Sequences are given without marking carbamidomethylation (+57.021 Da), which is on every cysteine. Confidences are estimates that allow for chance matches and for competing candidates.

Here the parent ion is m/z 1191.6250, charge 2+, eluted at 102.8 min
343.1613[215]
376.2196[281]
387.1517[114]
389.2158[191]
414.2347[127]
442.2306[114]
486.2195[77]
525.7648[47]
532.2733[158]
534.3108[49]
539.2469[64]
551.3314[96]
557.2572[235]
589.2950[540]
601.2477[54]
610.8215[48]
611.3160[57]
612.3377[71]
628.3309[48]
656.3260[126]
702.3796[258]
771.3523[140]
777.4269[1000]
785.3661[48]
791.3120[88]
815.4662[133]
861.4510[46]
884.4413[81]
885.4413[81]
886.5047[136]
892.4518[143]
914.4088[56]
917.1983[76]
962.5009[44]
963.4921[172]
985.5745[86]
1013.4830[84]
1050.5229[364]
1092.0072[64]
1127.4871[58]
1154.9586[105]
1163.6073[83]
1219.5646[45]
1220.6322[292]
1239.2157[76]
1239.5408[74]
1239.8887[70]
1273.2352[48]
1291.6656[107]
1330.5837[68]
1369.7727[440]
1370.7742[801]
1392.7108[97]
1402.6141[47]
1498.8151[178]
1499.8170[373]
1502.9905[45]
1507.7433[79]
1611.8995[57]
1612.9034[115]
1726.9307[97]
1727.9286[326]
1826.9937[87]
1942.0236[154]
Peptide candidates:
#1 AVDGVDVDIEPSSIVALLGPSGSGK (confidence 99%)
Modifications: none
Molecular formula: C103H172N26O38
Calculated monoisotopic mass: 2381.2326 Da
Explained intensity: 37%
Bonds covered: 13 of 24
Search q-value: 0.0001
Measured neutral mass: 2381.235 Da
What each peak is: 532.2733 -> y6 | 589.2950 -> y7 | 702.3796 -> y8 | 815.4662 -> y9 | 886.5047 -> y10 | 985.5745 -> y11 | 1369.7727 -> y15 | 1498.8151 -> y16 | 1611.8995 -> y17 | 1726.9307 -> y18 | 343.1613 -> b4 | 442.2306 -> b5 | 557.2572 -> b6 | 656.3260 -> b7 | 771.3523 -> b8 | 884.4413 -> b9 | 1013.4830 -> b10 | 962.5009 -> y20-NH3^2 | 539.2469 -> b6-H2O | 414.2347 -> a5 | 628.3309 -> a7 | 387.1517 -> internal DGVD | 885.4413 -> b9 13C

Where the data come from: Organism(s): Chlamydomonas reinhardtii. enzyme=trypsin. The experiment used Orbitrap Exploris 480 as its mass spectrometer.